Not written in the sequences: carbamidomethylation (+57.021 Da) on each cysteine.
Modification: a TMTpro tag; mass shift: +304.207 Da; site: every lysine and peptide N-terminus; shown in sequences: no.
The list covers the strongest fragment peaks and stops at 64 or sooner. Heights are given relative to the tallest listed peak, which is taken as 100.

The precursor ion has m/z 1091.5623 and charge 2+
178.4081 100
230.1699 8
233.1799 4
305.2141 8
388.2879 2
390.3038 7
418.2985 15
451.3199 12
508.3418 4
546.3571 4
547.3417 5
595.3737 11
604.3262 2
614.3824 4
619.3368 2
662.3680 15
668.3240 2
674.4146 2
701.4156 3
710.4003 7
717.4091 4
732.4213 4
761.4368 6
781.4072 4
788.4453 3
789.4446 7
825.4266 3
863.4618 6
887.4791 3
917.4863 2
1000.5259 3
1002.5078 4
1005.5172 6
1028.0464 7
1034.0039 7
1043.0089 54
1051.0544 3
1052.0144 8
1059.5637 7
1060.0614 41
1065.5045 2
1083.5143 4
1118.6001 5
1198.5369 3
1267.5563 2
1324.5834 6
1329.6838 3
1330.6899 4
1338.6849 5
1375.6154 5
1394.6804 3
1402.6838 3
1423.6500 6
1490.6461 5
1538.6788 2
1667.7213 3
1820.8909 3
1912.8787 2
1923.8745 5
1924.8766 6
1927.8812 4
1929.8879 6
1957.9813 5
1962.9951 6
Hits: {"LQQDSEIM(+15.99)ESSYK": "90%"}
Modifications: oxidation on M8
Monoisotopic mass: 2181.1120 Da
Mass error: -0.9 ppm
Bonds covered: 11 of 12
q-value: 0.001
Source protein: GPI-anchor transamidase (PIGK, Q92643)
Protein positions: 319-331
Organism: Homo sapiens
Order not fixed by the main ion series: S5-E6
Labelled peaks: 305.2141 (cleaved tag), 390.3038 (a1), 418.2985 (b1), 451.3199 (y1), 546.3571 (b2), 614.3824 (y2), 674.4146 (b3), 701.4156 (y3), 788.4453 (y4), 789.4446 (b4), 917.4863 (y5), 1000.5259 (y6-CH4SO), 1005.5172 (b6), 1059.5637 (precursor-CH4SO++), 1118.6001 (b7), 1329.6838 (y9-CH4SO), 1330.6899 (y9-CH4SO iso1), 1394.6804 (b9)

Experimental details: The biological material was derived from Homo sapiens. Experimental condition: strain: HCT116; material: cell lysate; extract: soluble fraction after 48-58 °C heat gradient; multiplexed treatments: water control, O-acetyl-ADP-ribose, ADP-ribose, nicotinamide, NAD, AMP (1 mM each). Cleavage enzyme: trypsin. Note that the data were acquired on Orbitrap Fusion Lumos with HCD fragmentation.